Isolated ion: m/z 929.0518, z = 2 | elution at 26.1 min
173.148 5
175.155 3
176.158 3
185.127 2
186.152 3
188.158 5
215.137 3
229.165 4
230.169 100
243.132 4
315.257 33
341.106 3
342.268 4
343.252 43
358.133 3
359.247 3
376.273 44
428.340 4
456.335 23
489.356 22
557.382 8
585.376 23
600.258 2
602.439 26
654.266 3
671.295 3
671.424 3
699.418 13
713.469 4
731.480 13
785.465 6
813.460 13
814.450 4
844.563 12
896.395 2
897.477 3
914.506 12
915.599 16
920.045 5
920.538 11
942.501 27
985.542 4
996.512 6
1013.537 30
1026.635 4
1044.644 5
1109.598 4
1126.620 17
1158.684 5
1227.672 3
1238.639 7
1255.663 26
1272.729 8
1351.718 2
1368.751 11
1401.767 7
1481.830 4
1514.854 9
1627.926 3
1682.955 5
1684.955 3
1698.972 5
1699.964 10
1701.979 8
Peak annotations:
mz,ion
185.13,internal AL
215.14,internal LE-CO
230.17,intact tag
243.13,internal LE
315.26,a1
343.25,b1
358.13,internal ENN
359.25,y1-NH3
376.27,y1
428.34,a2
456.34,b2
489.36,y2
557.38,a3
585.38,b3
602.44,y3
671.42,a4
699.42,b4
713.47,y4-H2O
731.48,y4
785.47,a5
813.46,b5
844.56,y5
914.51,a6
915.60,y6
920.05,precursor-H2O(2+)
920.54,precursor-NH3(2+)
942.50,b6
985.54,a7
996.51,b7-NH3
1013.54,b7
1026.64,y7-H2O
1044.64,y7
1109.60,b8-NH3
1126.62,b8
1158.68,y8
1227.67,a9
1238.64,b9-NH3
1255.66,b9
1272.73,y9
1351.72,b10-NH3
1368.75,b10
1401.77,y10
1481.83,b11
1514.85,y11
Best hit: (+229.16)-ILENNEALELLK(+229.16) [near certain, 99%]
PTMs: a TMT 6/10/11-plex tag on the N-terminus and a TMT 6/10/11-plex tag on K12 | Molecular formula: C78[13C]8H147N17[15N]2O25 | Calculated monoisotopic mass: 1856.1025 Da | Precursor error: -7.2 ppm | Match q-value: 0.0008 | Precursor neutral mass: 1856.089 Da

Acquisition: For digestion, trypsin was used. Precursor fragmentation: HCD.